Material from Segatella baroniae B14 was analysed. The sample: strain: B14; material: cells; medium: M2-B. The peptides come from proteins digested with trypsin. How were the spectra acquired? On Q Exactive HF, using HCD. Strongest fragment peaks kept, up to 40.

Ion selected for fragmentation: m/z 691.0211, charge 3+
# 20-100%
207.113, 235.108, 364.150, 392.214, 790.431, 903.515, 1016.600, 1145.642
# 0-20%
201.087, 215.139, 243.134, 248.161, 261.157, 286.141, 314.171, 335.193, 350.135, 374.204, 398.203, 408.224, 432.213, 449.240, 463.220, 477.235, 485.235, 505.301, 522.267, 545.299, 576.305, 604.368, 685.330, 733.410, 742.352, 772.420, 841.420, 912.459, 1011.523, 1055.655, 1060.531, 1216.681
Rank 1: FSDLLSPTAQVAVGYNFNK - 99%
Precursor mass error: -0.4 ppm
Intensity explained: 31%
Bond coverage: 12 of 18
Species: Segatella baroniae
Observed mass: 2070.041 Da
Assigned peaks:
207.11 → a2
235.11 → b2
261.16 → y2
286.14 → internal SPT
350.14 → b3
398.20 → internal PTAQ
408.22 → y3
463.22 → b4
522.27 → y4
576.31 → b5
685.33 → y5
742.35 → y6
841.42 → y7
912.46 → y8
1011.52 → y9
1060.53 → b10
Probable co-eluting peptide: YAELLGEVLGSTK, 2+, precursor 690.37. Ions: y2 248.16, y3 335.19, b3 364.15, y4 392.21, b4 477.24, y5 505.30, y6 604.37, y7 733.41, y8 790.43, y9 903.52, y10 1016.60, y11 1145.64, y12 1216.68